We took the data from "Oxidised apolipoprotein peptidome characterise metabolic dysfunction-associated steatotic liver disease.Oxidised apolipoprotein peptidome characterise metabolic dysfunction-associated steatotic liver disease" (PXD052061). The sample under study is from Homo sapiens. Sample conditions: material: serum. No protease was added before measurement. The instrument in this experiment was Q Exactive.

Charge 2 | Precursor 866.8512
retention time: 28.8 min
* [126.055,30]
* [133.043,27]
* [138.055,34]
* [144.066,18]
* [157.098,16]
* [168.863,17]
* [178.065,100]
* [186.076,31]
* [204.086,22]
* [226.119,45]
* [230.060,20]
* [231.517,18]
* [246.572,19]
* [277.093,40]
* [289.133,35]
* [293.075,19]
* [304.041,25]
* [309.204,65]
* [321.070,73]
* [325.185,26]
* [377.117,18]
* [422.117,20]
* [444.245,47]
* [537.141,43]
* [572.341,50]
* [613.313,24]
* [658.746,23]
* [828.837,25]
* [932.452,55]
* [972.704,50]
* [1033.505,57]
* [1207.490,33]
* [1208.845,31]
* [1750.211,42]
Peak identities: 133.043 is a1; 293.075 is a2; 321.070 is b2; 325.185 is internal PQV; 422.117 is b3; 444.245 is y4; 537.141 is b4; 572.341 is y5; 932.452 is y8; 1033.505 is y9
Top candidate: C(cam)C(cam)TDYTAEC(cam)KPQVT
Posterior probability: 99%
PTMs: carbamidomethylation on C1, carbamidomethylation on C2 and carbamidomethylation on C9; Elemental formula: C69H109N19O27S3; Mass error: -1.4 ppm; Share of listed intensity explained: 35%; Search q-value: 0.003; Residues whose order the peaks leave open: A7-C9, P11-T14